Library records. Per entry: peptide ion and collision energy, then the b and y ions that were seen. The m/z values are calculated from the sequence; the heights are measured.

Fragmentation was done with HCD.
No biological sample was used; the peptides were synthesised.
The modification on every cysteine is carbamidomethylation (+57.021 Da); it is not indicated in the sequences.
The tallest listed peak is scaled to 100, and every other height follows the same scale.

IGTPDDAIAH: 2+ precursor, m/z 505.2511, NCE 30
156.077 32 "y1"
171.113 39 "b2"
227.114 27 "y2"
272.160 19 "b3"
340.198 8 "y3"
369.674 100 "y7++"
420.198 22 "y8++"
484.240 4 "b5"
526.262 14 "y5"
641.289 19 "y6"
670.304 1 "b7"
738.342 76 "y7"
839.389 6 "y8"
896.411 25 "y9"

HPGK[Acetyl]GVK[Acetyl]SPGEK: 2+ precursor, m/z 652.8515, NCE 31
147.113 11 "y1"
235.119 90 "b2"
276.155 4 "y2"
333.177 4 "y3"
430.230 46 "y4"
438.240 2 "b8++"
462.246 2 "b4"
507.285 5 "y9++"
517.262 18 "y5"
535.796 2 "y10++"
584.322 100 "y11++"
618.336 4 "b6"
687.367 12 "y6"
786.436 4 "y7"
788.441 5 "b7"
843.457 17 "y8"
875.473 11 "b8"
1013.563 7 "y9"
1029.548 2 "b10"
1070.584 55 "y10"
1158.590 5 "b11"
1167.637 25 "y11"

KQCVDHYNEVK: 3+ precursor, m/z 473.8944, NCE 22
147.113 13 "y1"
246.181 46 "y2"
384.677 12 "b6++"
395.198 16 "y6++"
452.712 2 "y7++"
466.208 6 "b7++"
489.267 8 "y4"
523.230 6 "b8++"
582.261 12 "y9++"
587.751 100 "b9++"
631.287 9 "b5"
637.285 36 "b10++"
646.290 40 "y10++"
652.330 15 "y5"
768.346 1 "b6"
789.389 1 "y6"
904.416 1 "y7"

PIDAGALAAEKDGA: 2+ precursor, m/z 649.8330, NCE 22
147.076 5 "y2"
211.144 71 "b2"
262.103 10 "y3"
326.171 59 "b3"
390.198 34 "y4"
397.208 53 "b4"
454.230 17 "b5"
519.241 32 "y5"
525.267 53 "b6"
576.798 98 "b12++"
590.278 69 "y6"
601.307 3 "y13++"
605.309 54 "b13++"
638.351 63 "b7"
661.315 100 "y7"
709.388 46 "b8"
774.399 58 "y8"
780.425 19 "b9"
845.436 20 "y9"
902.458 51 "y10"
909.468 19 "b10"
973.495 27 "y11"
1037.563 7 "b11"
1088.522 97 "y12"
1152.589 3 "b12"
1201.606 8 "y13"

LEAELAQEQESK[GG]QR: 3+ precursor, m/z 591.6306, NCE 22
175.119 2 "y1"
243.134 34 "b2"
303.178 3 "y2"
314.171 8 "b3"
443.214 5 "b4"
509.749 2 "y7++"
545.315 2 "y3"
556.298 3 "b5"
573.779 5 "y8++"
609.297 18 "y9++"
627.335 3 "b6"
632.347 7 "y4"
665.839 18 "y10++"
730.360 14 "y11++"
755.393 2 "b7"
761.390 6 "y5"
765.879 100 "y12++"
830.400 18 "y13++"
884.436 1 "b8"
889.449 4 "y6"
1018.491 4 "y7"
1146.550 2 "y8"
1217.587 1 "y9"

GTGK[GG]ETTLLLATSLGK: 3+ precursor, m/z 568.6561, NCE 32
147.113 6 "y1"
159.076 5 "b2"
204.134 16 "y2"
317.218 11 "y3"
345.213 6 "y7++"
395.190 2 "b7++"
401.755 1 "y8++"
404.250 17 "y4"
451.733 3 "b8++"
458.236 4 "b4"
458.297 2 "y9++"
505.298 41 "y5"
508.275 3 "b9++"
564.817 1 "b10++"
576.335 100 "y6"
587.278 7 "b5"
688.326 6 "b6"
689.419 88 "y7"
773.446 1 "y14++"
789.374 23 "b7"
802.503 37 "y8"
902.458 45 "b8"
915.587 5 "y9"
1015.542 23 "b9"
1117.683 1 "y11"
1128.626 1 "b10"

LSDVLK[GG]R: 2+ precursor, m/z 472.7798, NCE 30
175.119 11 "y1"
201.123 31 "b2"
315.208 4 "y4++"
316.150 29 "b3"
415.219 8 "b4"
416.238 8 "y6++"
417.257 35 "y2"
530.341 84 "y3"
629.409 40 "y4"
744.436 94 "y5"
831.468 100 "y6"

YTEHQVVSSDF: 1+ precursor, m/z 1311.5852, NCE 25
531.220 15 "b4"
659.278 61 "b5"
758.347 90 "b6"
781.373 5 "y7"
857.415 100 "b7"
918.432 18 "y8"
944.447 23 "b8"
1031.479 10 "b9"
1146.506 32 "b10"

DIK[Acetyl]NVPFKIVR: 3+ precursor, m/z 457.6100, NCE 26
175.119 2 "y1"
229.118 6 "b2"
274.187 2 "y2"
380.247 19 "y6++"
387.271 5 "y3"
399.224 3 "b3"
429.782 4 "y7++"
486.803 15 "y8++"
515.366 3 "y4"
571.856 100 "y9++"
612.335 2 "b5"
628.398 1 "y10++"
662.435 2 "y5"
759.488 28 "y6"
858.556 3 "y7"
972.599 1 "y8"

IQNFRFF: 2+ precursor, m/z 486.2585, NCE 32
166.086 38 "y1"
242.150 12 "b2"
313.155 8 "y2"
469.256 7 "y3"
616.324 16 "y4"
730.367 100 "y5"
858.426 44 "y6"

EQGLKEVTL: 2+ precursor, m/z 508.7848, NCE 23
132.102 79 "y1"
233.150 100 "y2"
258.108 23 "b2"
315.130 2 "b3"
332.218 2 "y3"
428.214 2 "b4"
443.237 14 "b8++"
444.263 3 "y8++"
461.261 3 "y4"
589.356 27 "y5"
685.352 3 "b6"
702.440 6 "y6"
759.461 68 "y7"
784.420 31 "b7"
885.468 39 "b8"